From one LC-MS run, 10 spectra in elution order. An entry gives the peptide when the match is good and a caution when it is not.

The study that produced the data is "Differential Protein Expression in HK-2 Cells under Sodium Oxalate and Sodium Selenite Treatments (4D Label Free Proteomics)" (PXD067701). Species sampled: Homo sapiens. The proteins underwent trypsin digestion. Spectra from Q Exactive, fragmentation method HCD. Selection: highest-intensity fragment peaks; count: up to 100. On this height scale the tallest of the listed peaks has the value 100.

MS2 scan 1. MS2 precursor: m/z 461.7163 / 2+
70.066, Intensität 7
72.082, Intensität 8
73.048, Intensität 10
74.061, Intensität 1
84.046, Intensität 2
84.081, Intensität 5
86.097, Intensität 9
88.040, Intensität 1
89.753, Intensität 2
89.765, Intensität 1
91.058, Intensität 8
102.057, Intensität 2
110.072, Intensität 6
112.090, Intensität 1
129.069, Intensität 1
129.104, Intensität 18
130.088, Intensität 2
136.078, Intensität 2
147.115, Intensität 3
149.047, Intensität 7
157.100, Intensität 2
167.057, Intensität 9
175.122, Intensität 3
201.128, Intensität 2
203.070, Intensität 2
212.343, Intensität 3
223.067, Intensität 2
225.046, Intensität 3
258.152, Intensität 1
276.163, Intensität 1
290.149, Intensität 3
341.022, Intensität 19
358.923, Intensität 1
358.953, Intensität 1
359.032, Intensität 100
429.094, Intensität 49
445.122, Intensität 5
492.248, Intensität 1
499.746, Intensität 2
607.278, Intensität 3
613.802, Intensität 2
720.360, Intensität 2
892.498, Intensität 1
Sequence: SDLDSETR (prob. 85%) / none of these (prob. 15%)
Bond coverage: 4 of 7; Measured neutral mass: 921.418 Da
Explained peaks: imm T (74.06), imm E-H2O (84.05), imm L/I (86.10), imm D (88.04), imm E (102.06), imm R-NH3 (112.09), y1 (175.12), b2 (203.07), y4 (492.25), y5 (607.28), y6 (720.36)

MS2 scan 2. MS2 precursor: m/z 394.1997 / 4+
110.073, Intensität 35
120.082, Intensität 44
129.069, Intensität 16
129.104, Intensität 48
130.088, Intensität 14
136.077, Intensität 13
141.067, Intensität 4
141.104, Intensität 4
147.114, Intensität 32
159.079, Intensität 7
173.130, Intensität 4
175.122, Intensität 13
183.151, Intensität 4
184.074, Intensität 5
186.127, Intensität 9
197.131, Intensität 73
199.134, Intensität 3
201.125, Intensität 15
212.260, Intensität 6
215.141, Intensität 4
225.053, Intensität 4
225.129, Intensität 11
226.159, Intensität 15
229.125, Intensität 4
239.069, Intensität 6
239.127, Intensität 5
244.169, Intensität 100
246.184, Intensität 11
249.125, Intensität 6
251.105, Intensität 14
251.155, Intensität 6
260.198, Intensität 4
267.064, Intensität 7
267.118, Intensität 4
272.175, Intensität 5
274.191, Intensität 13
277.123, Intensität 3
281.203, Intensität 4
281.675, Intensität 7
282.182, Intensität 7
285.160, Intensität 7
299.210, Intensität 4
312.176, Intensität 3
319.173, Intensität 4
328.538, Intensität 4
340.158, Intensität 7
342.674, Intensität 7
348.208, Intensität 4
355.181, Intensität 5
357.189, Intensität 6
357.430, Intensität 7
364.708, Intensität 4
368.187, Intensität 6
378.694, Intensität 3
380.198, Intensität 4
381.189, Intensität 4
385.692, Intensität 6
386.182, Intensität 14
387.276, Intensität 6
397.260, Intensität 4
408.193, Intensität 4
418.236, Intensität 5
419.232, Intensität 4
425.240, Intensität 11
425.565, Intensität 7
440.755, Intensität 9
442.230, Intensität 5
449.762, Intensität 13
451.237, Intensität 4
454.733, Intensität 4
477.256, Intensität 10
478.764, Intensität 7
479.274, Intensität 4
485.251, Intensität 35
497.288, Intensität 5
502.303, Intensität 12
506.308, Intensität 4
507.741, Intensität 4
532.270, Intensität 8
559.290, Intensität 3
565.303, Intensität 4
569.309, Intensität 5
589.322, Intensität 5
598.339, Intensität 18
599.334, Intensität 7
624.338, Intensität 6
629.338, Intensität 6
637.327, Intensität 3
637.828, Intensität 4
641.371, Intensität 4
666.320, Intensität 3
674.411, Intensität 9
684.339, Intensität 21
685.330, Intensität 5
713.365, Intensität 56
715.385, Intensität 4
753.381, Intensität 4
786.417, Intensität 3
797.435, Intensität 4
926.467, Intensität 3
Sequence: NDAPLHEIN[Deamidated]GDHLK (prob. 80%) / none of these (prob. 20%)
Measured neutral mass: 1572.770 Da
Explained peaks: imm H (110.07), y1-H2O (129.10), y1-NH3 (130.09), y1 (147.11), y3++ (199.13), y2 (260.20), y5++ (285.16), y11++++ (319.17), y6++ (342.67), y9+++ (355.18), y3 (397.26), y8-H2O++ (454.73), y9++ (532.27), y5 (569.31), y6-H2O (666.32), y6 (684.34), y8 (926.47)

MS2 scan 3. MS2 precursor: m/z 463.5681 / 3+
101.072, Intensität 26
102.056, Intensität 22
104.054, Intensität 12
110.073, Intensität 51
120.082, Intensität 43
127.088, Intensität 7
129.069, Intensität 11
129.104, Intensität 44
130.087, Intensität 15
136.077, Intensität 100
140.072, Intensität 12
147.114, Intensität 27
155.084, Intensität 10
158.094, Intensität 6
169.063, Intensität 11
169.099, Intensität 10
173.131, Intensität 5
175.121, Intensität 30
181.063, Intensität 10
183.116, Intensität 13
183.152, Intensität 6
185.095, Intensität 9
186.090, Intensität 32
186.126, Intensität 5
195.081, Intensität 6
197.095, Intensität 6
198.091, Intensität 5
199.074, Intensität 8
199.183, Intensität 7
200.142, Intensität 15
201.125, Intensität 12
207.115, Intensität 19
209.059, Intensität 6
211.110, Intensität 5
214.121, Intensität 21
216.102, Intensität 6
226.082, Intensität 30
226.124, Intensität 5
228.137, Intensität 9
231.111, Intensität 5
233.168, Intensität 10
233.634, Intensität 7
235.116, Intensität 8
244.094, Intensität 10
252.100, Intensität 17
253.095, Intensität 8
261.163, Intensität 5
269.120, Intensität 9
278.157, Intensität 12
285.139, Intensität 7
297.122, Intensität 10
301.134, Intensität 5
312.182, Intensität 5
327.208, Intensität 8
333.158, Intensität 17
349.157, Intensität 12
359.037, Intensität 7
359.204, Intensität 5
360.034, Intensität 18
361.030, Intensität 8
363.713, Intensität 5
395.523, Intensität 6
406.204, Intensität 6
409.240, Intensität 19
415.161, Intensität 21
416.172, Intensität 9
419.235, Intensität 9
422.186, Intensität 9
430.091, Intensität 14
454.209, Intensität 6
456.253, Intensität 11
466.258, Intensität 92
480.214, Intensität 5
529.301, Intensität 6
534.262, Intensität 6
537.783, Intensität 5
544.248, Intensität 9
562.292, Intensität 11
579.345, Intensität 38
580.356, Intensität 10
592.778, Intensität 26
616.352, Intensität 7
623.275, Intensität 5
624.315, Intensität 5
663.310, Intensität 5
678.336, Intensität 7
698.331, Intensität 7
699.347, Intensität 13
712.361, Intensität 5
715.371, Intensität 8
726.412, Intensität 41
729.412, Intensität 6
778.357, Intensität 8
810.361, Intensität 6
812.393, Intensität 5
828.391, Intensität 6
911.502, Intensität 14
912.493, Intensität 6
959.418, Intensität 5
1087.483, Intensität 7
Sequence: ENAYGQFIGPHR (prob. 99%)
Bond coverage: 9 of 11; Measured neutral mass: 1387.682 Da
Explained peaks: imm Q (101.07), a1 (102.06), imm H (110.07), imm F (120.08), imm Y (136.08), y1-NH3 (158.09), y1 (175.12), a2 (216.10), b2-H2O (226.08), y4++ (233.63), b2 (244.09), b3-H2O (297.12), y2 (312.18), GQF internal (333.16), NAY internal (349.16), y6++ (363.71), y3 (409.24), y7-NH3++ (419.24), y8++ (456.25), y4 (466.26), y9++ (537.78), y5 (579.35), y6 (726.41), b7 (810.36), y8 (911.50)

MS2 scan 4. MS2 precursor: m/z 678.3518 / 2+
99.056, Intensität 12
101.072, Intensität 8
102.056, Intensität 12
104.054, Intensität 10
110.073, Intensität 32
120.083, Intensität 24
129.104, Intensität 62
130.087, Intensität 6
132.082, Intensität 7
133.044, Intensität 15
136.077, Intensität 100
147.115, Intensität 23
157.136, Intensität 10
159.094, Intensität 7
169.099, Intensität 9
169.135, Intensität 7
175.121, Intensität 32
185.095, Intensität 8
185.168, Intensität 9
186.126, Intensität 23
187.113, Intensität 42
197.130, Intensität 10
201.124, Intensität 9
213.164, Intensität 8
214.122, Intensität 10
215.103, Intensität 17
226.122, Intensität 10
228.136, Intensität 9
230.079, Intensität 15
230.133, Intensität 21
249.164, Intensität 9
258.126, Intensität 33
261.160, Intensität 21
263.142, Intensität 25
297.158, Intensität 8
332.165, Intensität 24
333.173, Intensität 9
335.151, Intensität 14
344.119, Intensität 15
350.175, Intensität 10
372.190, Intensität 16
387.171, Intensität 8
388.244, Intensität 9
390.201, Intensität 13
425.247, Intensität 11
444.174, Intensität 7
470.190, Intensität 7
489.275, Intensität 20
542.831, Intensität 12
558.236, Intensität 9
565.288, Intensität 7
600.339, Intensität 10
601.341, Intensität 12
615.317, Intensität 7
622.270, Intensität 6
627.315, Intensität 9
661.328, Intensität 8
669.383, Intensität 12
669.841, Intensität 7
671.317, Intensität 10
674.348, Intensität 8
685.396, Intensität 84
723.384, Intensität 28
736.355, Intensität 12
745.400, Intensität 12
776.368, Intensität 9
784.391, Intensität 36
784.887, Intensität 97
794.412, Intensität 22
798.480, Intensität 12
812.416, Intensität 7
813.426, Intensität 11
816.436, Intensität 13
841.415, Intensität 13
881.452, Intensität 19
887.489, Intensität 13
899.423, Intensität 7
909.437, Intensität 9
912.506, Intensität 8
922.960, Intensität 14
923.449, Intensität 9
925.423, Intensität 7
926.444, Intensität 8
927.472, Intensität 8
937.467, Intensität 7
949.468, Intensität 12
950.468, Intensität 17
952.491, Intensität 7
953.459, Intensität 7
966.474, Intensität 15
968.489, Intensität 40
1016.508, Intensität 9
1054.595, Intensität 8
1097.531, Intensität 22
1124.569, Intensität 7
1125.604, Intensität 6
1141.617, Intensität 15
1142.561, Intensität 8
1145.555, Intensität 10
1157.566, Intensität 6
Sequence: DVNDNIPVVENK (prob. 99%)
Bond coverage: 8 of 11; Measured neutral mass: 1354.689 Da
Explained peaks: imm E (102.06), y1-H2O (129.10), y1-NH3 (130.09), y1 (147.12), b2 (215.10), y2 (261.16), y3-H2O (372.19), y3 (390.20), b4 (444.17), y4 (489.28), precursor-NH3++ (669.84), b6 (671.32), y6 (685.40), y7 (798.48), y8 (912.51), b9-NH3 (949.47), b9 (966.47), y10-NH3 (1124.57), y10 (1141.62)

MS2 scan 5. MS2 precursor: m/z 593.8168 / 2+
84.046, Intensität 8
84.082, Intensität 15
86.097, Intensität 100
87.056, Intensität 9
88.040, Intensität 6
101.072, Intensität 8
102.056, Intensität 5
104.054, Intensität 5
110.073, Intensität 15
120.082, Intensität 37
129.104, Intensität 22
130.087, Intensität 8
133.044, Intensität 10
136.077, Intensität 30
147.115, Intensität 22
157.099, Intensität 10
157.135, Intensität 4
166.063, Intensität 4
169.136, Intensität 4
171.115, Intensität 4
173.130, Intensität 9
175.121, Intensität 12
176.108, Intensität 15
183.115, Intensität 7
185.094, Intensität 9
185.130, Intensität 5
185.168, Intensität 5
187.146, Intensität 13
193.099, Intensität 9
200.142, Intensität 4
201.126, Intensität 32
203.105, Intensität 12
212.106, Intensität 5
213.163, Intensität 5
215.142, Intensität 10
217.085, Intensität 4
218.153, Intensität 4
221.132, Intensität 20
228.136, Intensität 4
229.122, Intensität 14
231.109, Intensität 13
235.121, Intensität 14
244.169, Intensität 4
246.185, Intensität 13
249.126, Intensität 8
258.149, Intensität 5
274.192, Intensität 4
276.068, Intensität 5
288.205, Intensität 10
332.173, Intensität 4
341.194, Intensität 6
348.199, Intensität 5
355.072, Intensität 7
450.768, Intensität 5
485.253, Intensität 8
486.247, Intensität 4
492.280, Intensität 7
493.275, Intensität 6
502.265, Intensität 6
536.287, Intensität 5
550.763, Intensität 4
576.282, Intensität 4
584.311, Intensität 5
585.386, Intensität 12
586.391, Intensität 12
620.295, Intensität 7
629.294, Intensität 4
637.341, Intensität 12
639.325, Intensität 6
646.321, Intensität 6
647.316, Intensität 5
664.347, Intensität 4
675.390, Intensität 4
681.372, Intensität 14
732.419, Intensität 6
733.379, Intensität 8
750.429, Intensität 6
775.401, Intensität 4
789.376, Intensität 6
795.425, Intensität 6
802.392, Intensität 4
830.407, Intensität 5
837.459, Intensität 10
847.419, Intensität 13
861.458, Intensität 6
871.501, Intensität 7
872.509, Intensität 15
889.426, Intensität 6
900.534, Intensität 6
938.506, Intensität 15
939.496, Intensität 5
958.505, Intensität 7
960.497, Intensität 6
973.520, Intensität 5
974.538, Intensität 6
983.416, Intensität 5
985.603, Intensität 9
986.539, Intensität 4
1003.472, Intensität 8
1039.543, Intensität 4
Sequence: FTTSLTNFQK (prob. 95%)
Bond coverage: 7 of 9; Measured neutral mass: 1185.619 Da
Explained peaks: imm Q-NH3 (84.05), imm K-NH3 (84.08), imm L/I (86.10), imm N (87.06), imm Q (101.07), imm F (120.08), y1-H2O (129.10), y1-NH3 (130.09), y1 (147.12), a2 (221.13), b2 (249.13), y2-NH3 (258.15), y4 (536.29), y5 (637.34), y6-H2O (732.42), y6 (750.43), y7 (837.46), y8 (938.51), y9 (1039.54)

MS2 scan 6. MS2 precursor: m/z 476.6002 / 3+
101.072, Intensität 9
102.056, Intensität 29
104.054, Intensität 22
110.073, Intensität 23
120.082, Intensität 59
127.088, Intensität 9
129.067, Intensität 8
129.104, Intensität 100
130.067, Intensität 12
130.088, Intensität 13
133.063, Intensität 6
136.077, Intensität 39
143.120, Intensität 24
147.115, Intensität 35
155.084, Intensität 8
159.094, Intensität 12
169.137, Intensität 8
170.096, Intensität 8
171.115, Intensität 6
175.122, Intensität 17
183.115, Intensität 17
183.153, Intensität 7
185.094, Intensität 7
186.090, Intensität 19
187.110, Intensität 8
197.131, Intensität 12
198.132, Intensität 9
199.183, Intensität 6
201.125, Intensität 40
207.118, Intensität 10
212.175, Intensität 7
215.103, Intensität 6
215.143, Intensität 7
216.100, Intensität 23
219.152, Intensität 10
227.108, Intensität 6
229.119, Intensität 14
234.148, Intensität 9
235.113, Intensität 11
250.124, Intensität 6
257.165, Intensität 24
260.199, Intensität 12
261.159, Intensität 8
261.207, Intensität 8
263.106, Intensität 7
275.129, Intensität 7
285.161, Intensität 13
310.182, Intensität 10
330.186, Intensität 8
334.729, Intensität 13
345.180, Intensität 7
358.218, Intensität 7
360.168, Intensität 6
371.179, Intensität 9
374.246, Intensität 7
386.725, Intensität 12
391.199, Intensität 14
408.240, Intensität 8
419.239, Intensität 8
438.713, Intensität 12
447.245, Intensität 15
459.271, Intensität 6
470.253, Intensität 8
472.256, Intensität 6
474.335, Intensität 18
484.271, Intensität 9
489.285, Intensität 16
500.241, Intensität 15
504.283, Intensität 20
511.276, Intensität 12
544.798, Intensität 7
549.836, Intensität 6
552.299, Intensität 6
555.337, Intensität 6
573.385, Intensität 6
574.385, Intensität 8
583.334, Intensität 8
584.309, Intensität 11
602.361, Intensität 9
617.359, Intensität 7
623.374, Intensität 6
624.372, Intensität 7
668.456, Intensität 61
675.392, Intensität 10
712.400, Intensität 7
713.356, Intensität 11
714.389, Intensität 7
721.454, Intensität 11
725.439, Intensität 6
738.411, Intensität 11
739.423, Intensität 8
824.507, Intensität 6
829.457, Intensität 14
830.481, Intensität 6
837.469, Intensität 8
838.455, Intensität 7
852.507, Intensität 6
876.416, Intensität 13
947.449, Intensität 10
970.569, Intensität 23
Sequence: SQANVVGPWIQTK (prob. 75%) / none of these (prob. 25%)
Measured neutral mass: 1426.779 Da
Explained peaks: imm Q (101.07), y1-H2O (129.10), y1-NH3 (130.09), y1 (147.12), imm W (159.09), b2 (216.10), y3-H2O (358.22), y6++ (386.73), a5 (472.26), b5 (500.24), y5 (675.39), precursor++ (714.39), y7 (829.46)

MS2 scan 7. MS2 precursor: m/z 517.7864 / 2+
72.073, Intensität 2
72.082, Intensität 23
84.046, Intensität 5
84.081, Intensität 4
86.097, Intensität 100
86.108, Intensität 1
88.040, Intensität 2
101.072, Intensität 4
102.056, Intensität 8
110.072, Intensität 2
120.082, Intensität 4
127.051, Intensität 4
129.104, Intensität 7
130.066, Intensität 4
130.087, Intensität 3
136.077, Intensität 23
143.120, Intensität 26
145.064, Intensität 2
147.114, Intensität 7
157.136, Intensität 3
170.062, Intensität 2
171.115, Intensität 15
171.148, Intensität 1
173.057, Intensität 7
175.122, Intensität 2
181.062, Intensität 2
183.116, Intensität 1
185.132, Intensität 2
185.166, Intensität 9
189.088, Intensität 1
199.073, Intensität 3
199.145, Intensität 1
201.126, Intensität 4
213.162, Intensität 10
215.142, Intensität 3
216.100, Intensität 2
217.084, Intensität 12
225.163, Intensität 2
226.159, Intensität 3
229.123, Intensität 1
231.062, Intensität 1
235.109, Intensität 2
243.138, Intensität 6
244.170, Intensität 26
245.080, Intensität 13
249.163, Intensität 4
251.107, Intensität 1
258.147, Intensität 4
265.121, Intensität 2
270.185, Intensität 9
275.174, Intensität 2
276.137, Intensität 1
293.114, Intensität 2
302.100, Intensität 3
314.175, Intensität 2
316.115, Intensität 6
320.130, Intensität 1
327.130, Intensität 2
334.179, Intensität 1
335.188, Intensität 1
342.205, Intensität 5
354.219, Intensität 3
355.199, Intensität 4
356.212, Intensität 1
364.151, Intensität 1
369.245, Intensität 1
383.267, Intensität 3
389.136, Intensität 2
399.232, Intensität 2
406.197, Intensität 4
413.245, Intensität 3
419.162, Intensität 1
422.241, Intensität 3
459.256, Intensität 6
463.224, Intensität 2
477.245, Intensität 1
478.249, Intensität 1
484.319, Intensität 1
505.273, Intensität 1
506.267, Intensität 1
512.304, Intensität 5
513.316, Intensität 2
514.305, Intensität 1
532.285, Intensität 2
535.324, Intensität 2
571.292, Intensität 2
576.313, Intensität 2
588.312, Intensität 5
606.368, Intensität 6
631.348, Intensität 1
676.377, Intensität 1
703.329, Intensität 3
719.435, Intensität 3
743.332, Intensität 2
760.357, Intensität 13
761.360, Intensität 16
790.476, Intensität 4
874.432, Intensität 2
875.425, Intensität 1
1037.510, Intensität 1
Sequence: DEAIALFQK (prob. 95%)
Bond coverage: 7 of 8; Measured neutral mass: 1033.558 Da
Explained peaks: imm E-H2O (84.05), imm K-NH3 (84.08), imm L/I (86.10), a1 (88.04), imm Q (101.07), imm E (102.06), imm F (120.08), y1-H2O (129.10), y1-NH3 (130.09), y1 (147.11), a2 (217.08), b2 (245.08), y2-NH3 (258.15), y2 (275.17), EAI internal (314.18), b3 (316.12), y3 (422.24), y4 (535.32), y5 (606.37), y6 (719.44), y7 (790.48)

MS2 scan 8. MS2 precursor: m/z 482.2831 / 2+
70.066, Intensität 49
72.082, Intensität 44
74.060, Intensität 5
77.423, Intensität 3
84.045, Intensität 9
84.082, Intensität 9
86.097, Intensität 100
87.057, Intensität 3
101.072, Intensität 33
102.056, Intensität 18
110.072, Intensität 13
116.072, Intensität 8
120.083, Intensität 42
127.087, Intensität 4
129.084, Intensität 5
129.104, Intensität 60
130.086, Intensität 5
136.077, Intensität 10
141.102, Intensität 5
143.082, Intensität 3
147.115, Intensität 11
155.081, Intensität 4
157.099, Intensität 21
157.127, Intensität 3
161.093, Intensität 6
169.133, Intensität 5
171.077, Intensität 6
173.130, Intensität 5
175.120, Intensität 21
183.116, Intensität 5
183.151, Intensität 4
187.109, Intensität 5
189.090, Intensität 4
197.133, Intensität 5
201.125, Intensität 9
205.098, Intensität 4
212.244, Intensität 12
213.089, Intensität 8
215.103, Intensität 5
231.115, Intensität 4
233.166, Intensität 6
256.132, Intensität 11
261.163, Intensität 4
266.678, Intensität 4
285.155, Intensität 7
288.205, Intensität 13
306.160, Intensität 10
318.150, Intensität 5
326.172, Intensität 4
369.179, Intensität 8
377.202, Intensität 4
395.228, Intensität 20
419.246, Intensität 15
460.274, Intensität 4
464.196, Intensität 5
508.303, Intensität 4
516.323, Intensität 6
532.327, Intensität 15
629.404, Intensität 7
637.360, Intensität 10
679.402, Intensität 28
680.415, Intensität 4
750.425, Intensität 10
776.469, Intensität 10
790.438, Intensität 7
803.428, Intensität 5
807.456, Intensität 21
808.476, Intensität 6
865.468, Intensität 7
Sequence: GVQFLLMR (prob. 99%)
Bond coverage: 6 of 7; Measured neutral mass: 962.552 Da
Explained peaks: imm V (72.08), imm Q-NH3 (84.05), imm L/I (86.10), imm Q (101.07), imm F (120.08), a2 (129.10), b2 (157.10), y1 (175.12), FL-CO internal (233.17), FL internal (261.16), b3 (285.16), y2 (306.16), y3 (419.25), y4 (532.33), y5 (679.40), y6-NH3 (790.44), y6 (807.46)

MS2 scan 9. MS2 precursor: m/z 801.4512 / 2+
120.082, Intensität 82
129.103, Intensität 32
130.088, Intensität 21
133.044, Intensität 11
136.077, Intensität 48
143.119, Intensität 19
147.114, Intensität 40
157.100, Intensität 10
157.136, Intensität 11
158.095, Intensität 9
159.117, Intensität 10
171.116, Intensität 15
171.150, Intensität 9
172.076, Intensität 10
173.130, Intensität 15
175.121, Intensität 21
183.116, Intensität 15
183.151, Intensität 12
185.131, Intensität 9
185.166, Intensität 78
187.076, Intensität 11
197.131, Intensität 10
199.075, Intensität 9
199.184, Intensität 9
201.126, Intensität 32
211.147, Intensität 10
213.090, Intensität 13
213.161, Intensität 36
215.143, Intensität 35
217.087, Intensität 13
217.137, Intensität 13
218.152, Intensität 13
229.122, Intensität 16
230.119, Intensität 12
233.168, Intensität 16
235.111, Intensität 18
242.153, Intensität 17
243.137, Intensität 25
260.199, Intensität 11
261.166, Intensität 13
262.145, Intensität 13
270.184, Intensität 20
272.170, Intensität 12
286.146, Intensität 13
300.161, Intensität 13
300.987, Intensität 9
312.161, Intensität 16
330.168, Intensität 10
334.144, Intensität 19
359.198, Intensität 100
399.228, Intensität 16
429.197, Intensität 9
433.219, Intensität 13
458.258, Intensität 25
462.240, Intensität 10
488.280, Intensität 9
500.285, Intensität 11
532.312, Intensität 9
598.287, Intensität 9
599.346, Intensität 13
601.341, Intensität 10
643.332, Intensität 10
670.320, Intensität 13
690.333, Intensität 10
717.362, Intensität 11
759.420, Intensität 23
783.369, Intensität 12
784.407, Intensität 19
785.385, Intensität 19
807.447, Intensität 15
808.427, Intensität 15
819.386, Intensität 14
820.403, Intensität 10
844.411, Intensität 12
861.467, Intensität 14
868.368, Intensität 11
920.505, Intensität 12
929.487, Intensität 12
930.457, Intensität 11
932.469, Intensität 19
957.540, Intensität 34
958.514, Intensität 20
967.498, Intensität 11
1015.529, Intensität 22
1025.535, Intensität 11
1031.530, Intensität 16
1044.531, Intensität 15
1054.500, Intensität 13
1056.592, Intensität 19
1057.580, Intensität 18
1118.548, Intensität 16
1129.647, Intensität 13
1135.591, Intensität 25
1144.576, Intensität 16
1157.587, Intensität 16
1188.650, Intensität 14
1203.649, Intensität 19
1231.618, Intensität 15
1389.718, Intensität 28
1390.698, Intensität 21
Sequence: LVGEFVSDALLVPDK (prob. 99%)
Bond coverage: 10 of 14; Measured neutral mass: 1600.888 Da
Explained peaks: imm F (120.08), y1-H2O (129.10), y1-NH3 (130.09), y1 (147.11), a2 (185.17), b2 (213.16), y2 (262.15), b3 (270.18), GEF internal (334.14), y3 (359.20), b4 (399.23), y4 (458.26), y9 (957.54), b10 (1031.53), y10 (1056.59), y11 (1203.65), y13 (1389.72)

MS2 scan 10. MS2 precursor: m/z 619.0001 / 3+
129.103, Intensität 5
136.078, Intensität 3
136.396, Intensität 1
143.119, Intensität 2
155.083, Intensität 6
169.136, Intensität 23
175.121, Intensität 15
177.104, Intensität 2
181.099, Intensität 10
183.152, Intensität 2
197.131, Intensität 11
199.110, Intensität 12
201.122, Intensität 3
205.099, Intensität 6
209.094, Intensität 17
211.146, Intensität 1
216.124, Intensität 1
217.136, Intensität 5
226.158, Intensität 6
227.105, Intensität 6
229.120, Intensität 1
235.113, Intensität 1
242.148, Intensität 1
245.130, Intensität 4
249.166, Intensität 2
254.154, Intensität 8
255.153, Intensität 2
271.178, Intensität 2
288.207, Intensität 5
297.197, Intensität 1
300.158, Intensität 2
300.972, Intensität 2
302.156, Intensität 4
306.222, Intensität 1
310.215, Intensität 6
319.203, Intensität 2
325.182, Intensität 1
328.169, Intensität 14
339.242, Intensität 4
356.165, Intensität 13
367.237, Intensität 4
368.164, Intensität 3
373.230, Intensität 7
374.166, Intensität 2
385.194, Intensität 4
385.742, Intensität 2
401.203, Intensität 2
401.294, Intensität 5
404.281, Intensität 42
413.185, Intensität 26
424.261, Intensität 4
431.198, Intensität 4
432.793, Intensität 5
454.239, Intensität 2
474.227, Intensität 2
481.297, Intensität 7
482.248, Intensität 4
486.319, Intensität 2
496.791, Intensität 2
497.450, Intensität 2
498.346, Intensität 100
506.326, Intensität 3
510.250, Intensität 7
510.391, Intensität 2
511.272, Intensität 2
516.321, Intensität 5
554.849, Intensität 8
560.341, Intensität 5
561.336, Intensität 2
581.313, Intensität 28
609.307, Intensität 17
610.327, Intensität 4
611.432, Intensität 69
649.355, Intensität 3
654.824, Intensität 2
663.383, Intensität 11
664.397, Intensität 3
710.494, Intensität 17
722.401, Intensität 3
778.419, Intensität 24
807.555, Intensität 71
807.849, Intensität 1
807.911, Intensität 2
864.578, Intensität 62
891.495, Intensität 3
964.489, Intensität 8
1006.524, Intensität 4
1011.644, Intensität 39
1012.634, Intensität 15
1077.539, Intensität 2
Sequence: APGVVGPAEADIDFDIIR (prob. 90%)
Bond coverage: 12 of 17; Measured neutral mass: 1853.978 Da
Explained peaks: y1 (175.12), y2-NH3 (271.18), y2 (288.21), a4 (297.20), b4 (325.18), y3 (401.29), b5 (424.26), y4 (516.32), b8 (649.36), y5 (663.38), b9 (778.42), y7 (891.50), b11 (964.49), y8 (1006.52), b12 (1077.54)